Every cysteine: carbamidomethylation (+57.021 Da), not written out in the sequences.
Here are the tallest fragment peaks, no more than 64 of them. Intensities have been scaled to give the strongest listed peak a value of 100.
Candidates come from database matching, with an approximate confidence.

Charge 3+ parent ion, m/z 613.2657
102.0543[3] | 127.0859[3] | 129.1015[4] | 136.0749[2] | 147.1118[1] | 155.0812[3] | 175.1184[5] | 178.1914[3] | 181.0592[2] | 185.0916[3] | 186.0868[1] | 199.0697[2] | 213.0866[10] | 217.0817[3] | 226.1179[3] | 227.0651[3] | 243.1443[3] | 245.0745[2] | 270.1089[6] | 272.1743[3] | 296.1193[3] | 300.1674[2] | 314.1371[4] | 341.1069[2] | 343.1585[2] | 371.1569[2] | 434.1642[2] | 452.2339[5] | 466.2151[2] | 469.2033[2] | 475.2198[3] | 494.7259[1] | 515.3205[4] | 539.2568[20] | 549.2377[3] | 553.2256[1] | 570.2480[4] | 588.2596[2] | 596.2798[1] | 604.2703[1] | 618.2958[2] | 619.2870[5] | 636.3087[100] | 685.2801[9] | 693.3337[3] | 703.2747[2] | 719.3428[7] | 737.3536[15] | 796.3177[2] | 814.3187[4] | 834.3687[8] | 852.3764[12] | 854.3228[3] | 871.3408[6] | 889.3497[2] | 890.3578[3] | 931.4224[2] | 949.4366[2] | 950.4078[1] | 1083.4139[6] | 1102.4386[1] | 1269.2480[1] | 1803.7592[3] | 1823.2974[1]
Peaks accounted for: 175.1184 is y(1), 539.2568 is y(4), 636.3087 is y(5), 737.3536 is y(6), 852.3764 is y(7), 949.4366 is y(8), 475.2198 is y(8)^2, 245.0745 is b(2), 588.2596 is b(5), 889.3497 is b(8), 618.2958 is y(5)-18, 619.2870 is y(5)-17, 719.3428 is y(6)-18, 834.3687 is y(7)-18, 931.4224 is y(8)-18, 466.2151 is y(8)-18^2, 494.7259 is y(9)-18^2, 227.0651 is b(2)-18, 341.1069 is b(3)-18, 469.2033 is b(4)-18, 570.2480 is b(5)-18, 685.2801 is b(6)-18, 814.3187 is b(7)-18, 871.3408 is b(8)-18, 1083.4139 is b(10)-18, 102.0543 is a(1), 217.0817 is a(2), 127.0859 is internal GP-28, 155.0812 is internal GP, 185.0916 is internal PS, 213.0866 is internal PD, 243.1443 is internal NK, 270.1089 is internal GPD, 371.1569 is internal GPDT, 136.0749 is Y immonium
Call: EDNKTDEGPDTPSYNR - secure
Modifications: none
Chemical formula: C74H112N22O33
Monoisotopic mass: 1836.7762 Da
Precursor mass error: -0.5 ppm
Precursor neutral mass: 1836.775 Da

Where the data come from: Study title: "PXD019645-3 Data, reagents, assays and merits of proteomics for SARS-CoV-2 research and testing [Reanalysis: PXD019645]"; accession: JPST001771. Conditions of this sample: material: cells. Digest: trypsin. Data acquired on Orbitrap Fusion Lumos.